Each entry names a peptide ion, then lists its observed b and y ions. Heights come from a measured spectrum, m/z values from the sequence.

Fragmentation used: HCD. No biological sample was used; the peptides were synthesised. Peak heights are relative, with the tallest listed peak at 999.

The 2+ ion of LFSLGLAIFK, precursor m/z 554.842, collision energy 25
147.113  48 y1 | 261.160  414 b2 | 294.181  57 y2 | 348.192  125 b3 | 407.265  35 y3 | 478.302  52 y4 | 498.300  67 y9++ | 648.408  293 y6 | 761.492  174 y7 | 848.524  999 y8
995.592  128 y9

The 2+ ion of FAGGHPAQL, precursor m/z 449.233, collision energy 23
132.102  128 y1 | 219.113  516 b2 | 260.160  56 y2 | 276.134  22 b3 | 319.656  29 b7++ | 331.198  6 y3 | 340.180  3 y7++ | 375.698  11 y8++ | 383.685  238 b8++ | 428.250  194 y4
470.215  109 b5 | 565.309  23 y5 | 567.267  10 b6 | 622.331  28 y6 | 638.305  113 b7 | 679.352  999 y7 | 750.389  420 y8 | 766.363  235 b8

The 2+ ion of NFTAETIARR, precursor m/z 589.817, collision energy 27
175.119  999 y1 | 262.119  811 b2 | 308.698  320 y5++ | 331.220  40 y2 | 363.166  276 b3 | 373.219  46 y6++ | 402.257  142 y3 | 408.738  122 y7++ | 434.203  42 b4 | 459.262  512 y8++
515.341  109 y4 | 532.796  423 y9++ | 563.246  158 b5 | 616.389  511 y5 | 745.432  275 y6 | 816.469  327 y7 | 917.516  460 y8 | 1004.516  781 b9

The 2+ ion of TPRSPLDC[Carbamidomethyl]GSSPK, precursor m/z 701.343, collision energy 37
147.113  230 y1 | 244.166  999 y2 | 331.198  167 y3 | 355.209  89 b3 | 442.241  68 b4 | 635.282  179 y6 | 652.378  73 b6 | 767.405  340 b7 | 927.435  62 b8 | 1047.478  92 y10
1071.489  107 b10 | 1158.521  184 b11

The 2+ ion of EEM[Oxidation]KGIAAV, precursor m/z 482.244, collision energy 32
118.086  999 y1 | 189.123  982 y2 | 259.092  75 b2 | 260.160  111 y3 | 296.126  32 b5++ | 406.128  55 b3 | 423.705  65 b8++ | 558.361  63 y6 | 591.244  61 b5 | 775.365  114 b7
846.403  310 b8

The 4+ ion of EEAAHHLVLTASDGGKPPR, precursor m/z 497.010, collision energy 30
175.119  91 y1 | 185.116  63 y3++ | 249.163  46 y4++ | 259.092  77 b2 | 272.172  34 y2 | 306.185  529 y6++ | 363.698  42 y7++ | 369.224  819 y3 | 394.688  57 b7++ | 407.214  227 y8++
442.733  282 y9++ | 444.222  35 b8++ | 483.272  92 y14+++ | 493.257  999 y10++ | 496.907  81 b15+++ | 528.958  136 y15+++ | 549.799  859 y11++ | 551.288  37 b10++ | 552.637  73 y16+++ | 554.341  59 y5
576.316  515 y17+++ | 599.333  283 y12++ | 611.362  135 y6 | 619.331  145 y18+++ | 655.875  81 y13++ | 675.284  61 b6 | 724.404  115 y14++ | 726.389  84 y7 | 788.369  31 b7 | 813.421  140 y8
884.458  90 y9 | 985.506  75 y10

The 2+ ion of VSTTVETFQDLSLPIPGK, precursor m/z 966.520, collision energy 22
147.113  17 y1 | 187.108  5 b2 | 204.134  18 y2 | 288.155  4 b3 | 301.187  999 y3 | 389.203  45 b4 | 414.271  15 y4 | 488.271  52 b5 | 511.324  389 y5 | 617.314  28 b6
624.408  88 y6 | 711.440  71 y7 | 718.362  19 b7 | 772.422  3 y14++ | 822.946  3 y15++ | 824.524  26 y8 | 865.430  20 b8 | 873.470  8 y16++ | 916.986  2 y17++ | 939.551  59 y9
993.489  18 b9 | 1067.609  79 y10 | 1108.516  25 b10 | 1214.678  72 y11 | 1221.600  44 b11 | 1308.632  22 b12 | 1315.726  92 y12 | 1421.716  42 b13 | 1444.768  149 y13 | 1518.769  8 b14
1543.837  27 y14 | 1631.853  65 b15 | 1644.884  7 y15 | 1745.932  2 y16

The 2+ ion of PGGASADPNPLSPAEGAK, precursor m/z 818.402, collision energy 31
147.113  100 y1 | 155.081  92 b2 | 212.103  212 b3 | 275.171  148 y3 | 283.140  239 b4 | 370.172  123 b5 | 404.214  48 y4 | 441.209  77 b6 | 556.236  891 b7 | 572.304  584 y6
659.336  217 y7 | 767.332  160 b9 | 869.473  446 y9 | 977.469  59 b11 | 1064.501  113 b12 | 1080.568  999 y11 | 1195.595  139 y12 | 1266.632  65 y13 | 1353.664  96 y14

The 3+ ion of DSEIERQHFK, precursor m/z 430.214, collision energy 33
147.113  999 y1 | 203.066  112 b2 | 294.181  216 y2 | 358.204  57 y5++ | 422.725  193 y6++ | 479.267  420 y7++ | 543.788  389 y8++ | 587.304  246 y9++

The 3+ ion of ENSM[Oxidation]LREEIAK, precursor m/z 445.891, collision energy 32
147.113  919 y1 | 218.150  675 y2 | 244.093  36 b2 | 331.234  221 y3 | 373.214  547 y6++ | 429.756  999 y7++ | 460.277  76 y4 | 503.273  325 y8++ | 546.790  785 y9++ | 589.319  173 y5
603.811  176 y10++ | 1005.431  22 b8

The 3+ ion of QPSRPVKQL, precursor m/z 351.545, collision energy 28
132.102  289 y1 | 370.742  207 y6++ | 397.238  274 b7++ | 414.259  232 y7++ | 461.267  999 b8++ | 462.785  228 y8++ | 584.377  279 y5 | 665.373  125 b6

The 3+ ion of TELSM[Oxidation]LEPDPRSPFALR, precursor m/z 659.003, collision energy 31
175.119  22 y1 | 231.098  161 b2 | 344.182  15 b3 | 431.214  4 b4 | 472.277  999 y8++ | 578.317  54 y10++ | 603.361  5 y5 | 642.838  36 y11++ | 690.393  15 y6 | 699.380  66 y12++
772.898  37 y13++ | 816.414  147 y14++ | 820.376  10 b7 | 872.956  103 y15++ | 937.477  10 y16++ | 943.547  40 y8